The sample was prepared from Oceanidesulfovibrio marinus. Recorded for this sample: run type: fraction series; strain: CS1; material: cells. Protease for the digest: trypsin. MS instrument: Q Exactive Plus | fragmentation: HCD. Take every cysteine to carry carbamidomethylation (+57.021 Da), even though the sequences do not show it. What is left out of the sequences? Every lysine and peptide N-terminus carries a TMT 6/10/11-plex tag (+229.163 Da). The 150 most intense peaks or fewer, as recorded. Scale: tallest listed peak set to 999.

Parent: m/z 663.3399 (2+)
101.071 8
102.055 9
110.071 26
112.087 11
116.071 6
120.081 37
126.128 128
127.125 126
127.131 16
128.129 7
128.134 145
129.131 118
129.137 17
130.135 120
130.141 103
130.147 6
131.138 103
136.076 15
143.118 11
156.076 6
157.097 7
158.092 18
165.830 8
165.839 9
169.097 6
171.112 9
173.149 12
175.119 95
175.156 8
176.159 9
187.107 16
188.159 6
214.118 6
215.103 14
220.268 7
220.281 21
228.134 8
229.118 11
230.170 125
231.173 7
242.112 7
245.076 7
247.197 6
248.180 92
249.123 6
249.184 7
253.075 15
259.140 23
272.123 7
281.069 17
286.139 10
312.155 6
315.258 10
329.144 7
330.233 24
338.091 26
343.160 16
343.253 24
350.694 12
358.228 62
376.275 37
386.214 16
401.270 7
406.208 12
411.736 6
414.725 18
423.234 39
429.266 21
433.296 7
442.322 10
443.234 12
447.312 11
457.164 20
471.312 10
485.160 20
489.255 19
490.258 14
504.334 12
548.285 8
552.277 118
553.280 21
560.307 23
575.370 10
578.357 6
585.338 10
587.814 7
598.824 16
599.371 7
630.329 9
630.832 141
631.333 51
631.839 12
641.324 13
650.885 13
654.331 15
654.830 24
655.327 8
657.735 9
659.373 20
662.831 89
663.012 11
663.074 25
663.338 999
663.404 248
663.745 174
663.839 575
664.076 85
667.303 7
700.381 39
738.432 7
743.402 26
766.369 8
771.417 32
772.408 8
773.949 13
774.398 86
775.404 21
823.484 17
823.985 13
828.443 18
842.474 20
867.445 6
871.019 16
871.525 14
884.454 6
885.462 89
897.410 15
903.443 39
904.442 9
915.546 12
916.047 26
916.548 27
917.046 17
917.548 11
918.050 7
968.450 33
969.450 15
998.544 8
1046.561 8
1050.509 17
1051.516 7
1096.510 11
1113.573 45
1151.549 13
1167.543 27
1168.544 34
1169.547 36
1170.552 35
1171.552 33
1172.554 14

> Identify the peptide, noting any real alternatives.
QAMVDEFTR 99%

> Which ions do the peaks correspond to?
imm Q	101.071
imm E	102.055
imm R-NH3	112.087
imm F	120.081
reporter	126.128
reporter	127.125
reporter	127.131
reporter	128.129
reporter	128.134
reporter	129.131
reporter	129.137
reporter	130.135
reporter	130.141
reporter	130.147
reporter	131.138
y1-NH3	158.092
y1	175.119
tag ion	230.170
tag ion isotope	231.173
y2-NH3	259.140
a1	330.233
b1	358.228
a2	401.270
y3-NH3	406.208
y3	423.234
b2	429.266
y4	552.277
y4 isotope	553.280
b3	560.307
p-H2O(2+)	654.331
p-NH3(2+)	654.830
p-NH3(2+) isotope	655.327
b4	659.373
p(2+)	663.338
p(2+) isotope	663.839
y5	667.303
y6	766.369
b5	774.398
b5 isotope	775.404
y7	897.410
b6	903.443
b6 isotope	904.442
y8	968.450
y8 isotope	969.450
b7	1050.509
b7 isotope	1051.516
b8	1151.549

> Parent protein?
Aminotransferase (E8L03_07495, A0ABX6NGE0), residues 266 to 274; the same sequence is also encoded elsewhere (other genes: 1).

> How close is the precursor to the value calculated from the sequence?
The computed m/z is 663.3397; the error is therefore +0.3 ppm.

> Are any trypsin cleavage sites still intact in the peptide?
No site was missed.